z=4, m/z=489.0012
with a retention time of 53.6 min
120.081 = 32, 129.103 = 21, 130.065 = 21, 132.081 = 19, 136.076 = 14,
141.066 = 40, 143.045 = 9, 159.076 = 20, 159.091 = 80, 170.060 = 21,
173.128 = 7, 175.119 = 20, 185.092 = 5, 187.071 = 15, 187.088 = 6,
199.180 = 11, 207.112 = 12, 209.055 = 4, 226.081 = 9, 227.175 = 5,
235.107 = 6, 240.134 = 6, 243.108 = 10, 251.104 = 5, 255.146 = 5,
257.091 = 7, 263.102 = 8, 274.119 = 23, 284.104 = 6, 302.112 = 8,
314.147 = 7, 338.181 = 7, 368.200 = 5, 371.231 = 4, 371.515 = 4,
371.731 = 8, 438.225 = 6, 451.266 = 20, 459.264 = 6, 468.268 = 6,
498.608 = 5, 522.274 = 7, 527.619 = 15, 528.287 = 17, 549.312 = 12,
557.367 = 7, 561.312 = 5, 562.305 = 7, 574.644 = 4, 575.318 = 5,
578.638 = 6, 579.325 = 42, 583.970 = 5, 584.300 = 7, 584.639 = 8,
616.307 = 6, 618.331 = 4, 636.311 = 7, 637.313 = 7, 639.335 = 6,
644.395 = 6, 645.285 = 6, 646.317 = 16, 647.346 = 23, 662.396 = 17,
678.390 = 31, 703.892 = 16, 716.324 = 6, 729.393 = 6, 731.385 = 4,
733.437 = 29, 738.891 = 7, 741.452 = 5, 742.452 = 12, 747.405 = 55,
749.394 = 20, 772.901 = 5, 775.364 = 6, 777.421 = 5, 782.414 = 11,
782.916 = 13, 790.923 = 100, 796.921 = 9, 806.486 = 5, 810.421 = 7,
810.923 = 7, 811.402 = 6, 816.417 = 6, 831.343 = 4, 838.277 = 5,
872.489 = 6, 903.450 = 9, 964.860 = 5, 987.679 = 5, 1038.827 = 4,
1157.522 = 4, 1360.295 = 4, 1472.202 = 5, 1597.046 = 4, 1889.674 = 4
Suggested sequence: ADWSSLSRDEKVQLYR, probability 99%
Precursor mass error: +0.3 ppm
Share of listed intensity explained: 46%
Bonds covered: 12 of 15
Source protein: Cytochrome c oxidase subunit 4 isoform 1, mitochondrial (Cox4i1, P19783)
Measured neutral mass: 1951.976 Da
What each peak is: 136.076 is immonium Y, 159.076 is a(2), 159.091 is immonium W, 175.119 is y(1), 187.071 is b(2), 274.119 is internal WS, 302.112 is internal DW, 338.181 is y(2), 451.266 is y(3), 459.264 is y(7)-H2O(2+), 468.268 is y(7)(2+), 498.608 is y(12)(3+), 527.619 is y(13)(3+), 561.312 is y(4)-H2O, 562.305 is y(4)-NH3, 579.325 is y(4), 647.346 is y(10)(2+), 678.390 is y(5), 703.892 is y(11)(2+), 738.891 is y(12)-NH3(2+), 747.405 is y(12)(2+), 782.414 is y(13)-NH3(2+), 782.916 is y(13)-NH3(2+) M+1, 790.923 is y(13)(2+), 806.486 is y(6)

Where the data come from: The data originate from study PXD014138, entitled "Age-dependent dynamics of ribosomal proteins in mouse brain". Sample origin: Mus musculus. Sample conditions: strain: CD-1 IGS. Digestion of the proteins employed trypsin. Instrument | Orbitrap Fusion.